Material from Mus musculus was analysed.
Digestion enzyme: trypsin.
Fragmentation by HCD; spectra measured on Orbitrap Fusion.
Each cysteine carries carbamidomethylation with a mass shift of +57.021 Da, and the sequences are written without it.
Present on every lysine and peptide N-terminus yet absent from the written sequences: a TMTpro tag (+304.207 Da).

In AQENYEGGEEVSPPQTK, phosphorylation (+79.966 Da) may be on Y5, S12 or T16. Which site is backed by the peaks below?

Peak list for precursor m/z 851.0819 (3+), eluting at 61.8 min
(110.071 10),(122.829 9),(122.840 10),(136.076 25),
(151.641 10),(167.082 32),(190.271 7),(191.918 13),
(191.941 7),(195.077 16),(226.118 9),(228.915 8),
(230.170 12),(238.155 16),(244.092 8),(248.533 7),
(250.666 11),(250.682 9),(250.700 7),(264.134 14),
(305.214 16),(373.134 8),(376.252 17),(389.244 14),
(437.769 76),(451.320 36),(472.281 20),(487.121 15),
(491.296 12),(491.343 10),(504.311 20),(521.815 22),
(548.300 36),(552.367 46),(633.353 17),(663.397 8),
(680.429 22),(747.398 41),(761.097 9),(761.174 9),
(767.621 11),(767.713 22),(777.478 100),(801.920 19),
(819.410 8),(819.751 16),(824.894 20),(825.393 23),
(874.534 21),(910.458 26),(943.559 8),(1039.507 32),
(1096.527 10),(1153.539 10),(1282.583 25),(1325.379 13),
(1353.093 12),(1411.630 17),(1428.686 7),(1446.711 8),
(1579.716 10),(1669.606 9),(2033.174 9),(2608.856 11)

The modification is placed on S12, which gives AQENYEGGEEVS[Phospho]PPQTK. The fragment evidence, y5++ at 437.769, y2 at 552.367 and y4 at 777.478, agrees with S12 but not with T16. The ions b5 at 910.458, b6 at 1039.507 and b9 at 1282.583 fit S12 and not Y5.

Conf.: firm, 99%
Matched peaks:
- 136.076: Y immonium
- 226.118: int(PQ)
- 244.092: int(EN)
- 305.214: intact tag
- 373.134: int(EGGE)
- 376.252: b1
- 389.244: y4++
- 437.769: y5++
- 451.320: y1
- 472.281: y6-H3PO4++
- 504.311: b2
- 521.815: y7-H3PO4++
- 552.367: y2
- 633.353: b3
- 663.397: y3-NH3
- 680.429: y3
- 747.398: b4
- 777.478: y4
- 874.534: y5
- 910.458: b5
- 943.559: y6-H3PO4
- 1039.507: b6
- 1096.527: b7
- 1153.539: b8
- 1282.583: b9
- 1411.630: b10
- 1579.716: b12-H3PO4